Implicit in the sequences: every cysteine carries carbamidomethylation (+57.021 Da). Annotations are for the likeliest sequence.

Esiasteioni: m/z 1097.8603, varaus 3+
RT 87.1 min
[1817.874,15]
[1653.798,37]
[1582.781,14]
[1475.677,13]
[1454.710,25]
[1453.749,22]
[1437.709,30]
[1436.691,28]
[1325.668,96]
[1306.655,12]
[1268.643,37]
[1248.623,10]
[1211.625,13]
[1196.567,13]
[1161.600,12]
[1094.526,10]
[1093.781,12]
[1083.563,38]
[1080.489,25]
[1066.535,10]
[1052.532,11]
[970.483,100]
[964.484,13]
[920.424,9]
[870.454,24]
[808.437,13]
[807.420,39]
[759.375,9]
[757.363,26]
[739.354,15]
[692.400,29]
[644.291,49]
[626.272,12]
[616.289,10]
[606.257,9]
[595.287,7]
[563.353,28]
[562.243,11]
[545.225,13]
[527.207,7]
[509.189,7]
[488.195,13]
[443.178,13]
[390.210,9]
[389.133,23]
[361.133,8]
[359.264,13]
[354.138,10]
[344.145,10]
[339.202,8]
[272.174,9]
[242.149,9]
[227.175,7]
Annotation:
359.26 y3
563.35 y5
692.40 y6
807.42 y7
970.48 y8
1083.56 y9
1211.63 y10
1268.64 y11
1325.67 y12
1453.75 y13
1582.78 y14
1653.80 y15
389.13 b4
488.20 b5
545.23 b6
644.29 b7
757.36 b8
870.45 b9
1475.68 b14
1066.54 y9-NH3
1436.69 y13-NH3
527.21 b6-H2O
626.27 b7-H2O
739.35 b8-H2O
1196.57 b12-H2O
361.13 a4
616.29 a7
227.18 LL internal
242.15 QI internal
344.15 DEV internal
Top hit: SGDEVGVLLDQTNFYAEQGGQIYDEGFLVK
How sure: 99%
Other possibilities: none found
Chemical formula: C147H219N35O51; Calculated mass: 3290.5619 Da; Matched intensity: 72%; Bond coverage: 19 of 29

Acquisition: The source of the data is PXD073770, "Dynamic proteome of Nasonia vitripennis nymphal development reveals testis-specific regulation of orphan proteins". The sample was obtained from Nasonia vitripennis. The protease used was trypsin. The measurements were made on Q Exactive HF.